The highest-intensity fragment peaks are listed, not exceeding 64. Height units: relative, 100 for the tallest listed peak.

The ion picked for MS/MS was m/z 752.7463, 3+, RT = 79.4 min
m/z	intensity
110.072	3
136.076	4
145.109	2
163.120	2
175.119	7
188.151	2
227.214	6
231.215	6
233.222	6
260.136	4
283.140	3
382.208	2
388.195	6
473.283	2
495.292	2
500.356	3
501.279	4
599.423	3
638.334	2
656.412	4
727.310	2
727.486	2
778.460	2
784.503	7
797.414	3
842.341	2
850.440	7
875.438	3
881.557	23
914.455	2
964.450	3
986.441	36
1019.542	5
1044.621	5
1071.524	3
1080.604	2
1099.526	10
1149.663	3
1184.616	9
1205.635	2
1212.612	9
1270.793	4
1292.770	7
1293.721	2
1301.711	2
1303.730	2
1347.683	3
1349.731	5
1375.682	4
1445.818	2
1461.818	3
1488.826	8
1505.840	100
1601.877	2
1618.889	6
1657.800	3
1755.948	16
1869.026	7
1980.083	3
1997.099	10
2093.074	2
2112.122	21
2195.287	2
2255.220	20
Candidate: [+144.1021]-DQIHNPDLIYPGQVLVLR + a sodium ion in place of a proton (+21.982 Da) (site open) - 0.90
Observed mass: 2255.217 Da
Identified fragments: 986.44 [b7+], 881.56 [y8+], 1755.95 [y15+], 1997.10 [y17+], 1099.53 [b8+], 1212.61 [b9+], 1184.62 [a9+], 175.12 [y1+], 784.50 [y7+], 1869.03 [y16+], 1618.89 [y14+], 388.20 [b2+], 1044.62 [y9+], 1375.68 [b10+], 501.28 [b3+], 136.08 [immonium Y], 260.14 [b1+], 1270.79 [y11+], 283.14 [internal PGQ], 1657.80 [b13+], 1980.08 [y17-NH3+], 500.36 [y4+], 1347.68 [a10+], 110.07 [immonium H], 599.42 [y5+], 382.21 [internal PGQV], 145.11 [intact tag], 473.28 [a3+], 727.49 [y6+], 495.29 [internal PGQVL], 1601.88 [y14-NH3+], 638.33 [b4+]

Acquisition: Material from Neisseria gonorrhoeae was analysed. The sample: material: cells; medium: GC agar; time: 20 h growth; extract: whole-cell lysate, tryptic peptides; itraq channels: reference strain ATCC 49226 (114) and three cephalosporin-resistant clinical isolates (115, 116, 117). Digestion: trypsin. Analysis was carried out on Q Exactive.